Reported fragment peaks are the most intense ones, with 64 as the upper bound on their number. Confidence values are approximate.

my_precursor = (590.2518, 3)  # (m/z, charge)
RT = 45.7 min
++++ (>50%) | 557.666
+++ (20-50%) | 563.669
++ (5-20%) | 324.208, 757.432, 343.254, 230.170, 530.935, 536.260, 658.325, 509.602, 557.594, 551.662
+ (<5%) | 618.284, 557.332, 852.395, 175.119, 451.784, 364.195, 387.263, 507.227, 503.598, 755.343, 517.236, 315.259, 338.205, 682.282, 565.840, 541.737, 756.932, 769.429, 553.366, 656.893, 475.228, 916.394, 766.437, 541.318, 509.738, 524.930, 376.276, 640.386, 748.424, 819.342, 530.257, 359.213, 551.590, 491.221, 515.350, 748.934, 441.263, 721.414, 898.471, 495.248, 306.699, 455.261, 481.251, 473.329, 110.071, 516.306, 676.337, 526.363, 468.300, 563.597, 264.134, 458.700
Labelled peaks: 343.254 b1; 230.170 whole tag; 658.325 b4-H3PO4; 557.594 precursor-H3PO4 3+; 618.284 y6-CH4SO; 852.395 y8-CH4SO; 175.119 y1; 507.227 y9 2+; 755.343 y7-CH4SO; 517.236 y5-CH4SO; 315.259 a1; 682.282 y6; 541.737 y10-H3PO4 2+; 475.228 y9-CH4SO 2+; 916.394 y8; 819.342 y7; 495.248 b7-H3PO4 2+; 110.071 imm. H; 458.700 y8 2+
Suggested sequence: [TMT6plex]-IPC[Methylthio]S[Phospho]PPHTM[Oxidation]GSDR
Estimated probability: 90%
Competing matches: none
Modifications: a TMT 6/10/11-plex tag on the N-terminus, methylthio (MMTS) blocking on C3, phosphorylation on S4 and oxidation on M9
Share of listed intensity explained: 21%
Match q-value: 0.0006
Protein match: 3',5'-cyclic-AMP phosphodiesterase 4C (Pde4c, Q3UEI1)
Taxon: Mus musculus
Residues whose order the peaks leave open: P2-S4, T8-D12

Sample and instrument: In terms of species, the sample is from Mus musculus. The sample: strain: C57BL/6J; material: quadriceps muscle; extract: TiO2 phosphopeptide enrichment (acetyl-lysine flow-through); sex: female; mixed groups: young, aged, aged + Corylin, pooled reference. The enzyme used for digestion was trypsin. Instrument | Orbitrap Fusion Lumos.